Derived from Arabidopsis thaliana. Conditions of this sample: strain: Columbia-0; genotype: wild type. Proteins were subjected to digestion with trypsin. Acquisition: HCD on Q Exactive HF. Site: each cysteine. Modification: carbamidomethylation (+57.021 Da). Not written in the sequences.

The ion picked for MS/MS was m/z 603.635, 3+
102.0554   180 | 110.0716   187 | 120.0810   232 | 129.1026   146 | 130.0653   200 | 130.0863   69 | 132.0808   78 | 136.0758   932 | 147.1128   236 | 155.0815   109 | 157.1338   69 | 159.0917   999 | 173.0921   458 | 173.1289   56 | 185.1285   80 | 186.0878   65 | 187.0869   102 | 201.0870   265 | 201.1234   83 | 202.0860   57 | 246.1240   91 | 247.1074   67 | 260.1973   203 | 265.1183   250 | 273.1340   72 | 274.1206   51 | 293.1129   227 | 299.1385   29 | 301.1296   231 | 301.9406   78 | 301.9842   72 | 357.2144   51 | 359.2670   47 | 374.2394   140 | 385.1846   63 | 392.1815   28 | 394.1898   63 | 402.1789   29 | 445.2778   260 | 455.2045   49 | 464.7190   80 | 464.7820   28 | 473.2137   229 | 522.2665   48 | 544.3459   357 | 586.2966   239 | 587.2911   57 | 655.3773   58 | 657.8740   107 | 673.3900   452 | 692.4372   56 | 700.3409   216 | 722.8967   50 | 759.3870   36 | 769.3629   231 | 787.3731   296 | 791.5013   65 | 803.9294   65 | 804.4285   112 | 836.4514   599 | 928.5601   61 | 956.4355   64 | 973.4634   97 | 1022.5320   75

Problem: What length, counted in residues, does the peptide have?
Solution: Residue count: 15.

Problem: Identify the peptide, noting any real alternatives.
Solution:
1. HYTALNSWYEVANLK: near certain

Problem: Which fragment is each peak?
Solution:
E immonium	102.0554
H immonium	110.0716
y1-H2O	129.1026
y1-NH3	130.0863
Y immonium	136.0758
y1	147.1128
internal TA-H2O	155.0815
internal AL-CO	157.1338
W immonium	159.0917
internal TA	173.0921
internal AL	185.1285
internal AN	186.0878
internal SW-CO	246.1240
internal YT-H2O	247.1074
y2	260.1973
internal YT	265.1183
a2	273.1340
internal SW	274.1206
internal YE	293.1129
b2	301.1296
y3-NH3	357.2144
y3	374.2394
b7-H2O^2	385.1846
internal YEV	392.1815
b7^2	394.1898
b3	402.1789
y4	445.2778
b4-H2O	455.2045
b4	473.2137
y5	544.3459
b5	586.2966
y6-H2O	655.3773
y6	673.3900
b6	700.3409
b7-H2O	769.3629
b7	787.3731
y7	836.4514
b8-NH3	956.4355
y8	1022.5320